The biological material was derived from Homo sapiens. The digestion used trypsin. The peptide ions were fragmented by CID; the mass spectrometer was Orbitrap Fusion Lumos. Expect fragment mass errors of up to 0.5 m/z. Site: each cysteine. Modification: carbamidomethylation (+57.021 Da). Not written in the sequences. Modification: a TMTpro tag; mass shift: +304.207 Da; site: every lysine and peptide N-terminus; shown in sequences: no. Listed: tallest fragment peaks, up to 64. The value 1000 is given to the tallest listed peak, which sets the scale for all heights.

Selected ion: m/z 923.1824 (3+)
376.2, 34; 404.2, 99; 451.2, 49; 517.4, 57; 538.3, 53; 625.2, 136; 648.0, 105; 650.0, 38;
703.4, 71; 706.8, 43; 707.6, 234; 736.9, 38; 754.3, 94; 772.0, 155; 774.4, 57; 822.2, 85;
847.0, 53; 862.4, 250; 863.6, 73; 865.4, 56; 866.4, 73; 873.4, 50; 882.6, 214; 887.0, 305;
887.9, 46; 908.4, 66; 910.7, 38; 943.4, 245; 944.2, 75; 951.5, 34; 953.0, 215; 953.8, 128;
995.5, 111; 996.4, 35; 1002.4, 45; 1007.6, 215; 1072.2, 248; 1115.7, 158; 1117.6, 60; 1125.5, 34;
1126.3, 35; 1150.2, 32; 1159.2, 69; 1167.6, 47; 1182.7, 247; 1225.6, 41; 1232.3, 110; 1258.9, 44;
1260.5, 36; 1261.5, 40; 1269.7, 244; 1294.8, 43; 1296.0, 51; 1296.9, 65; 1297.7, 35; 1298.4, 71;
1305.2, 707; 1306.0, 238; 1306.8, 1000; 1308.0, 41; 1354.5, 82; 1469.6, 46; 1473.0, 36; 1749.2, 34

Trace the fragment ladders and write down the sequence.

A precursor at m/z 923.1824 with charge 3+ means a neutral mass of 2766.525 Da.

y ions read from the C-terminal end; the starting point is water plus a proton (19.018):
y1 451.2: +432.2 = K(+304.21)
y2 538.3: +87.1 = S
y3 625.2: +86.9 = S
y4 754.3: +129.1 = E
y5 882.6: +128.3 = Q
y6 995.5: +112.9 = L/I
y8 1225.6: +230.1 = perhaps D + D, or E + T, or M + V (order unknown)
y9 1354.5: +128.9 = E
y10 1469.6: +115.1 = D
End of the y ladder to MH+: 1297.9 = an unresolved gap

b series read N-terminus first; origin at a proton (1.007):
b1 404.2: +403.2 = V with the terminal +304.21
b2 517.4: +113.2 = L/I
b3 703.4: +186.0 = W
b4 866.4: +163.0 = Y

Given the precursor mass, the b ion at 866.4 and the y ion at 1469.6 break bonds that are 432.5 apart: K(+304.21)

These steps get as far as VLWYKDE(230.1 Da)LQESSK, leaving the gaps open. L is written for L/I.

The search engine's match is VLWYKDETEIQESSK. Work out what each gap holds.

230.1 = TE (calculated 230.090)
The whole peptide comes to 2766.526 Da, against 2766.525 measured.

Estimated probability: 0.99
Fragment assignments: [(887.0, "b9²⁺"), (1072.2, "b12²⁺"), (1182.7, "y14²⁺"), (943.4, "b10²⁺"), (707.6, "b6²⁺"), (1007.6, "b11²⁺"), (882.6, "y5"), (1115.7, "b13²⁺"), (772.0, "b7²⁺"), (625.2, "y3"), (995.5, "y6"), (404.2, "b1"), (754.3, "y4"), (822.2, "b8²⁺"), (1354.5, "y9"), (866.4, "b4"), (703.4, "b3"), (1159.2, "b14²⁺"), (517.4, "b2"), (865.4, "y5-NH3"), (538.3, "y2"), (451.2, "y1"), (1469.6, "y10"), (1225.6, "y8"), (650.0, "b5²⁺"), (996.4, "y6+i"), (1126.3, "y13²⁺"), (376.2, "a1"), (951.5, "y11²⁺"), (1150.2, "b14-H2O²⁺")]